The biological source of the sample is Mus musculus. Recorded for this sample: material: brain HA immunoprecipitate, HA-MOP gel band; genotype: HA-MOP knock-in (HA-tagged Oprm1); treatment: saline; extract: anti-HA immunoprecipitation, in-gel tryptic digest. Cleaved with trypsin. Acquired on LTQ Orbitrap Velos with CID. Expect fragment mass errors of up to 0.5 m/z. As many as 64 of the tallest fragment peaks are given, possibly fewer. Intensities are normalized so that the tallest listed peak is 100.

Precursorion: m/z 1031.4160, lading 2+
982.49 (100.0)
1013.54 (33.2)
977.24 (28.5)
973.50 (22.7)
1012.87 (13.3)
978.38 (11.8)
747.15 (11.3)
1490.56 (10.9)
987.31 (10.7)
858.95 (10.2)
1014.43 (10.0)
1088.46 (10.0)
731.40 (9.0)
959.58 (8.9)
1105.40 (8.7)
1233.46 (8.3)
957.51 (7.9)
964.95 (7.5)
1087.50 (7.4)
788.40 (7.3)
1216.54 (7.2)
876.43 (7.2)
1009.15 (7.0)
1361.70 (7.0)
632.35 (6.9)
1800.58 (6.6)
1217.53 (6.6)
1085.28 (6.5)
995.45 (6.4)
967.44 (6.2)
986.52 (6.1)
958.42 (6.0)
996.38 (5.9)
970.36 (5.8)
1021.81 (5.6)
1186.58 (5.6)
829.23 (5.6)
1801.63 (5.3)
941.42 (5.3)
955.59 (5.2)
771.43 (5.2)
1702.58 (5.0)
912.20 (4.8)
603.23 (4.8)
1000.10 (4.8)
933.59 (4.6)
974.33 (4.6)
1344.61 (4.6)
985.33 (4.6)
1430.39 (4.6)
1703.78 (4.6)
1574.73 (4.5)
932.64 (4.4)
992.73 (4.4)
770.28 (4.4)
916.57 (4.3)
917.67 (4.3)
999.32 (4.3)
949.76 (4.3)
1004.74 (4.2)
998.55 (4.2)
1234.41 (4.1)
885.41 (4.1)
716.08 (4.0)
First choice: FQS(ph)EEQQQTEDELQDK [high]
Precursor mass error: -1.8 ppm | Cleavages seen: 9 of 15 | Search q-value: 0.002 | From protein: Beta-casein (CSN2, P02666) | Measured neutral mass: 2060.817 Da | Order not fixed by the main ion series: F1-E4, E12-Q14, D15-K16
Explained peaks:
mz,ion
603.23,b5-H3PO4
632.35,y5
731.40,b6-H3PO4
747.15,y6
829.23,b6
876.43,y7
977.24,y8
978.38,y8+i
982.49,precursor-H3PO4²⁺
987.31,b8-H3PO4
1085.28,b8
1087.50,y9-H2O
1088.46,b9-H3PO4 or y9-NH3
1105.40,y9
1216.54,y10-NH3
1233.46,y10
1234.41,y10+i
1344.61,y11-NH3
1361.70,y11
1430.39,b11
1490.56,y12
1574.73,b13-H3PO4
1702.58,b14-H3PO4
1703.78,b14-H3PO4+i
1800.58,b14
1801.63,b14+i